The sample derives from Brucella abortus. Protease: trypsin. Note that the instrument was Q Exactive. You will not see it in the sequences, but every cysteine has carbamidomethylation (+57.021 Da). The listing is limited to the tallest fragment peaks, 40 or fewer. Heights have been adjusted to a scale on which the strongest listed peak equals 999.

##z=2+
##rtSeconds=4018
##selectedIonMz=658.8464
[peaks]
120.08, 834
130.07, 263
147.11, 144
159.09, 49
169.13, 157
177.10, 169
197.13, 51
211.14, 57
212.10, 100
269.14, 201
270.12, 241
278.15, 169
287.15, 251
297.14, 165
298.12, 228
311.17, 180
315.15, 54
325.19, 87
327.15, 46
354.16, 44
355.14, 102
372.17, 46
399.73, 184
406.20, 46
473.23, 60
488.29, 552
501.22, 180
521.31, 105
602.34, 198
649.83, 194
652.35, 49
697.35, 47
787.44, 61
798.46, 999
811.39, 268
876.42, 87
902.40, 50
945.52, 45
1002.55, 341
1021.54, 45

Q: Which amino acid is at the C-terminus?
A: K, that is, lysine.

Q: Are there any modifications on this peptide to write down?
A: No, there is none to report.

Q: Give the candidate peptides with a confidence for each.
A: QWGFPVNPLMK, probability 99%

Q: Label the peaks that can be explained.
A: 120.08 is immonium F | 147.11 is y1 | 159.09 is immonium W | 169.13 is int(PV-CO) | 197.13 is int(PV) | 211.14 is int(PL) | 212.10 is int(NP) | 278.15 is y2 | 287.15 is a2 | 297.14 is b2-H2O | 298.12 is b2-NH3 | 311.17 is int(PVN) | 315.15 is b2 | 325.19 is int(NPL) | 354.16 is b3-H2O | 355.14 is b3-NH3 | 372.17 is b3 | 399.73 is y7^2 | 488.29 is y4 | 501.22 is b4-H2O | 521.31 is int(PVNPL) | 602.34 is y5 | 649.83 is precursor-H2O^2 | 652.35 is int(PVNPLM) | 697.35 is b6-H2O | 798.46 is y7 | 811.39 is b7-H2O | 945.52 is y8 | 1002.55 is y9 | 1021.54 is b9-H2O

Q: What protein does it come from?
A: DNA ligase (ligA, Q57C89), residues 259 to 269.

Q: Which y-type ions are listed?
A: y1, y2, y4, y5, y7, y8 and y9.

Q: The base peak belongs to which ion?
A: The peak at m/z 798.46 comes from y7, that is, the last 7 residues (PVNPLMK), charge 1+.